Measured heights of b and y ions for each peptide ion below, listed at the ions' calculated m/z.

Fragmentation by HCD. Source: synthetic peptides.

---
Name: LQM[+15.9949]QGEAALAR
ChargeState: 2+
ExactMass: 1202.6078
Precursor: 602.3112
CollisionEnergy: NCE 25
x: [175.119, 242.150, 246.156, 359.240, 389.185, 408.222, 430.277, 481.740, 501.314, 517.244, 545.769, 574.265, 630.357, 687.378, 703.308, 774.345, 815.437, 845.382, 958.466, 962.472, 1029.503, 1090.531]
h: [85, 868, 176, 135, 219, 15, 145, 802, 231, 110, 401, 30, 113, 519, 46, 27, 440, 40, 38, 999, 21, 10]
ion: ["y1+", "b2+", "y2+", "y3+", "b3+", "y8++", "y4+", "y9++", "y5+", "b4+", "y10++", "b5+", "y6+", "y7+", "b6+", "b7+", "y8+", "b8+", "b9+", "y9+", "b10+", "y10+"]

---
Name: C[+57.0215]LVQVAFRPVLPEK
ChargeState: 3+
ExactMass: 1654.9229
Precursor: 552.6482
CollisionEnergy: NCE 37
x: [147.113, 187.108, 274.122, 276.155, 373.208, 486.292, 487.766, 493.295, 501.249, 528.814, 578.348, 600.317, 642.368, 642.377, 682.413, 691.911, 838.515, 985.583, 1056.620, 1155.688, 1283.729, 1283.747]
h: [473, 8, 622, 167, 999, 89, 27, 29, 27, 119, 130, 10, 181, 181, 77, 161, 44, 130, 358, 330, 40, 40]
ion: ["y1+", "y3++", "b2+", "y2+", "y3+", "y4+", "b8++", "y8++", "b4+", "y9++", "y10++", "b5+", "b11++", "y11++", "y6+", "y12++", "y7+", "y8+", "y9+", "y10+", "b11+", "y11+"]

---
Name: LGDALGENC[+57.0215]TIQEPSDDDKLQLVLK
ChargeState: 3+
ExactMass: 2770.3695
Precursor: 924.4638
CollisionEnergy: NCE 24
x: [147.113, 171.113, 260.197, 286.140, 357.177, 359.265, 421.297, 470.261, 472.349, 478.811, 527.282, 536.324, 600.408, 637.354, 656.325, 685.880, 713.492, 750.401, 770.368, 814.430, 841.587, 870.973, 921.496, 930.399, 956.614, 1001.512, 1031.446, 1058.533, 1071.641, 1123.054, 1144.530, 1151.565, 1208.107, 1243.626, 1272.589, 1301.139, 1329.650, 1370.753, 1401.631, 1499.795, 1627.854]
h: [49, 51, 100, 311, 540, 46, 23, 319, 34, 35, 50, 27, 16, 21, 86, 573, 27, 106, 46, 150, 15, 105, 128, 28, 17, 152, 36, 270, 30, 124, 62, 999, 240, 51, 39, 16, 57, 243, 62, 59, 17]
ion: ["y1+", "b2+", "y2+", "b3+", "b4+", "y3+", "y7++", "b5+", "y4+", "y8++", "b6+", "y9++", "y5+", "y11++", "b7+", "y12++", "y6+", "y13++", "b8+", "y14++", "y7+", "y15++", "y16++", "b9+", "y8+", "y17++", "b10+", "y18++", "y9+", "y19++", "b11+", "y20++", "y21++", "y22++", "b12+", "y23++", "y24++", "y12+", "b13+", "y13+", "y14+"]

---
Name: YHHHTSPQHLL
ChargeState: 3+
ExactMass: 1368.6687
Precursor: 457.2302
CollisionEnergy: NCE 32
x: [132.102, 245.186, 288.127, 301.130, 304.182, 338.651, 382.167, 382.245, 430.694, 438.188, 466.751, 494.723, 535.281, 563.252, 575.247, 607.356, 676.295, 694.388, 763.327, 795.436, 932.495, 988.438]
h: [501, 298, 151, 999, 167, 168, 77, 353, 113, 562, 92, 672, 255, 275, 166, 443, 67, 212, 161, 137, 106, 671]
ion: ["y1+", "y2+", "b4++", "b2+", "y5++", "b5++", "b6++", "y3+", "b7++", "b3+", "y8++", "b8++", "y9++", "b9++", "b4+", "y5+", "b5+", "y6+", "b6+", "y7+", "y8+", "b8+"]

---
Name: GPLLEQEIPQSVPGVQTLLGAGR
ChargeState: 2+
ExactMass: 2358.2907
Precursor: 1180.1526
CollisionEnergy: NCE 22
x: [175.119, 232.140, 268.166, 303.178, 360.199, 381.250, 473.283, 510.292, 586.367, 638.351, 687.415, 740.418, 767.393, 815.473, 880.477, 914.542, 971.563, 990.031, 1068.616, 1105.589, 1167.684, 1192.621, 1254.716, 1291.689, 1382.775, 1479.828, 1544.832]
h: [30, 103, 18, 27, 174, 37, 84, 18, 23, 14, 51, 15, 24, 104, 482, 8, 10, 23, 999, 48, 78, 41, 47, 439, 11, 396, 32]
ion: ["y1+", "y2+", "b3+", "y3+", "y4+", "b4+", "y5+", "b5+", "y6+", "b6+", "y7+", "y15++", "b7+", "y8+", "b8+", "y9+", "y10+", "y19++", "y11+", "b10+", "y12+", "b11+", "y13+", "b12+", "y14+", "y15+", "b15+"]

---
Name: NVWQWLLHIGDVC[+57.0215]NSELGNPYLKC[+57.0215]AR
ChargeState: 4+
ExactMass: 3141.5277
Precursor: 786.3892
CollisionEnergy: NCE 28
x: [175.119, 214.119, 246.156, 267.644, 400.198, 405.718, 406.187, 454.245, 511.266, 528.257, 534.282, 539.285, 539.777, 561.264, 594.287, 596.319, 624.338, 647.366, 660.840, 681.851, 689.331, 704.356, 714.336, 731.385, 735.018, 761.378, 772.712, 810.407, 811.401, 827.420, 841.393, 868.422, 872.433, 890.927, 907.482, 915.120, 940.504, 948.441, 966.467, 976.951, 977.146, 1010.169, 1021.525, 1033.493, 1061.512, 1077.563, 1078.546, 1102.023, 1158.565, 1190.647, 1191.630, 1215.107, 1308.146, 1320.673, 1362.695, 1407.705, 1461.764, 1521.748, 1681.778]
h: [37, 593, 27, 5, 206, 4, 101, 199, 52, 61, 86, 12, 112, 28, 13, 150, 9, 58, 65, 19, 20, 121, 34, 5, 150, 164, 112, 120, 68, 17, 154, 4, 420, 94, 241, 206, 10, 55, 52, 310, 999, 14, 45, 139, 40, 14, 129, 176, 99, 6, 47, 50, 72, 17, 14, 15, 10, 7, 5]
ion: ["y1+", "b2+", "y2+", "y4++", "b3+", "y6++", "y3+", "y7++", "y8++", "b4+", "y4+", "b8++", "y9++", "y14+++", "y15+++", "y10++", "b10++", "y5+", "y11++", "b11++", "y18+++", "y12++", "b5+", "b12++", "y19+++", "y13++", "y20+++", "y21+++", "b13++", "b6+", "y14++", "b14++", "y22+++", "y15++", "y7+", "y23+++", "b7+", "y16++", "b24+++", "y17++", "y24+++", "y25+++", "y8+", "y18++", "b18++", "b8+", "y9+", "y19++", "y20++", "b9+", "y10+", "y21++", "y22++", "y11+", "b11+", "y12+", "b12+", "y13+", "y14+"]

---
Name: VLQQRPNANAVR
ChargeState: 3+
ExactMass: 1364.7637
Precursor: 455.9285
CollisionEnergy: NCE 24
x: [175.119, 213.160, 313.193, 341.218, 345.224, 371.204, 449.254, 459.267, 513.284, 530.305, 577.313, 633.855, 741.400]
h: [19, 100, 5, 17, 6, 6, 47, 11, 259, 5, 999, 258, 18]
ion: ["y1+", "b2+", "b5++", "b3+", "y3+", "y7++", "y8++", "y4+", "y9++", "y5+", "y10++", "y11++", "y7+"]

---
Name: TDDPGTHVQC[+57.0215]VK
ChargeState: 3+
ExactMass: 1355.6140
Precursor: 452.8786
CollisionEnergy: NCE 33
x: [147.113, 217.082, 246.181, 317.173, 332.109, 385.703, 406.212, 436.226, 464.737, 486.183, 513.263, 534.270, 570.777, 587.231, 628.290, 633.339, 724.290, 770.398, 871.445, 928.467, 1025.520]
h: [119, 217, 37, 2, 69, 106, 74, 65, 123, 5, 999, 96, 41, 2, 33, 125, 2, 92, 28, 57, 13]
ion: ["y1+", "b2+", "y2+", "y5++", "b3+", "y6++", "y3+", "y7++", "y8++", "b5+", "y9++", "y4+", "y10++", "b6+", "y11++", "y5+", "b7+", "y6+", "y7+", "y8+", "y9+"]

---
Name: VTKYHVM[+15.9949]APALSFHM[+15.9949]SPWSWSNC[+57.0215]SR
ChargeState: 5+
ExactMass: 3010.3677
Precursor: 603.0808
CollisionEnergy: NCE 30
x: [175.119, 201.123, 211.594, 262.151, 268.616, 312.132, 329.218, 364.708, 405.172, 422.182, 438.226, 473.744, 492.282, 522.271, 533.610, 536.225, 557.789, 582.622, 611.632, 614.331, 623.257, 629.341, 643.983, 657.847, 706.010, 728.409, 731.382, 735.020, 799.911, 809.336, 896.368, 916.945, 946.482, 1058.511]
h: [83, 128, 16, 90, 19, 55, 11, 21, 79, 205, 59, 87, 20, 47, 29, 456, 104, 59, 247, 58, 999, 55, 37, 25, 36, 48, 21, 34, 38, 176, 102, 82, 45, 33]
ion: ["y1+", "b2+", "y3++", "y2+", "y4++", "y5++", "b3+", "b6++", "y6++", "y3+", "b7++", "b8++", "b4+", "b9++", "b14+++", "y4+", "b10++", "b15+++", "b16+++", "b11++", "y5+", "b5+", "b17+++", "b12++", "b18+++", "b6+", "b13++", "b19+++", "b14++", "y6+", "y7+", "b16++", "b8+", "b18++"]

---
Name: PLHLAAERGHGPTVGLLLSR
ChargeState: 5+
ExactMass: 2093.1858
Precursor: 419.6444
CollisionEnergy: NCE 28
x: [175.119, 188.121, 211.144, 244.663, 262.151, 348.203, 361.533, 375.235, 380.540, 412.891, 446.574, 461.287, 479.597, 488.319, 498.604, 532.324, 541.796, 570.307, 601.403, 658.425, 669.357, 718.891, 747.402, 803.944]
h: [167, 50, 74, 51, 468, 79, 17, 999, 32, 27, 247, 41, 38, 392, 349, 22, 54, 217, 25, 59, 129, 25, 580, 87]
ion: ["y1+", "y3++", "b2+", "y4++", "y2+", "b3+", "b10+++", "y3+", "b11+++", "b12+++", "b13+++", "b4+", "b14+++", "y4+", "b15+++", "b5+", "b10++", "b11++", "y5+", "y6+", "b13++", "b14++", "b15++", "b16++"]

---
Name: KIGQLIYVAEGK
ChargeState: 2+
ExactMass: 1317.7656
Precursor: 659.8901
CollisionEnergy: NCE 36
x: [147.113, 204.134, 242.186, 299.208, 333.177, 404.214, 503.282, 540.350, 653.434, 666.346, 779.430, 816.498, 892.514, 915.566, 986.603, 1077.594, 1190.678]
h: [697, 999, 141, 70, 301, 679, 402, 133, 227, 598, 280, 253, 224, 137, 118, 447, 137]
ion: ["y1+", "y2+", "b2+", "b3+", "y3+", "y4+", "y5+", "b5+", "b6+", "y6+", "y7+", "b7+", "y8+", "b8+", "b9+", "y10+", "y11+"]